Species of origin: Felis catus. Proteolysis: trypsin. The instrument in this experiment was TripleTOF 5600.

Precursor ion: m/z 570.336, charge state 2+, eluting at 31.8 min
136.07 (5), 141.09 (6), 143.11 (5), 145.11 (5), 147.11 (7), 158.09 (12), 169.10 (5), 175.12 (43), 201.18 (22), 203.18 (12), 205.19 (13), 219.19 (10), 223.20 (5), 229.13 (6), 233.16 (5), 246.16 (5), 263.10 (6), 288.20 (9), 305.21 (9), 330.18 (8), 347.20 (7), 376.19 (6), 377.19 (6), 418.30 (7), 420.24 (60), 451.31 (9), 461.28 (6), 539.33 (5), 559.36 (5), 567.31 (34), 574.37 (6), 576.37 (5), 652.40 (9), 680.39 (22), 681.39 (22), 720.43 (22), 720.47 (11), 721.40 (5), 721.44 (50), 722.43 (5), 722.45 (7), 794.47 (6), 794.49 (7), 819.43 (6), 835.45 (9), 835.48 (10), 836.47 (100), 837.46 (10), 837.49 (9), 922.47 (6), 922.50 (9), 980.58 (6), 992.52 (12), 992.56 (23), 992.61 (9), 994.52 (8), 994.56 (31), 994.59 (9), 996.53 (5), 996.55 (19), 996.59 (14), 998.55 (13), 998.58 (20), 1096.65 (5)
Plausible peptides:
1) (itraq8)-DFLLTAR	99%
Modified residues: an iTRAQ 8-plex tag on the N-terminus
Explained intensity: 27%
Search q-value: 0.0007
From protein: Large ribosomal subunit protein eL38 (RPL38, A0ABI8A8M0)
Location: 10-16
Organism: Felis catus
Precursor neutral mass: 1138.657 Da
Peak labels: 175.12 = y(1); 246.16 = y(2); 347.20 = y(3); 720.43 = y(6); 420.24 = b(1); 567.31 = b(2); 680.39 = b(3); 158.09 = y(1)-NH3; 229.13 = y(2)-NH3; 652.40 = a(3); 305.21 = cleaved tag